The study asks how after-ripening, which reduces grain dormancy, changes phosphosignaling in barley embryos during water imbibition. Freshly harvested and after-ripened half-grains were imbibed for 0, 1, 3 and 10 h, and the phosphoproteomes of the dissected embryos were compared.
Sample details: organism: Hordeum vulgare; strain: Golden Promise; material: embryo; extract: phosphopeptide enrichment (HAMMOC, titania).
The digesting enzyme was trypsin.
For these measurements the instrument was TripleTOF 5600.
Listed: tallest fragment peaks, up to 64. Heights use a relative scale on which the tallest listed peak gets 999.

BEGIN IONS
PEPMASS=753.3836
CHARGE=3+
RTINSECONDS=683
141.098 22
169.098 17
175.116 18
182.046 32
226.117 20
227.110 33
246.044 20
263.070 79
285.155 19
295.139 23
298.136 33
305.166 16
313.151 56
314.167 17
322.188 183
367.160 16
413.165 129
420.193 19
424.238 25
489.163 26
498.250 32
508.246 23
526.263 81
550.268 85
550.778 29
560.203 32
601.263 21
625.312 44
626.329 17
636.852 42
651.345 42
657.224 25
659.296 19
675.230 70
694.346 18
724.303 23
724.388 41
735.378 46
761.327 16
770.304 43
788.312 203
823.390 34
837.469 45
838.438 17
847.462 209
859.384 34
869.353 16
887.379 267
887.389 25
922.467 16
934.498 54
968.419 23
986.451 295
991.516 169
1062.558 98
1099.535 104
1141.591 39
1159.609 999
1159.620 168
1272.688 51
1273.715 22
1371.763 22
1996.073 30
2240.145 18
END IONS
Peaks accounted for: 1159.609: y11 | 986.451: b9 | 887.379: b8 | 847.462: y7 | 788.312: b7 | 322.188: y2 | 991.516: y9 | 413.165: PEAD internal | 1099.535: b10 | 1062.558: y10 | 263.070: b2 | 675.230: b6 | 313.151: PAGS internal | 934.498: y8 | 1272.688: y12 | 770.304: b7-H2O | 651.345: y5 | 636.852: y12 2+ | 1141.591: y11-H2O | 859.384: a8 | 560.203: b5 | 1996.073: y19 | 489.163: b4 | 657.224: b6-H2O | 424.238: y7 2+ | 1371.763: y13 | 226.117: PAG internal | 420.193: y3-NH3 | 175.116: y1 | 169.098: PA internal
First choice: DM[+15.9949]PEADIVVLPAGSPVTLDFR [confident]
Calculated mass: 2257.1300 Da
Share of listed intensity explained: 75%
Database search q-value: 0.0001
Observed mass: 2257.129 Da
Order taken from the database: D1-M2, P3-E4, P15-V16, T17-D19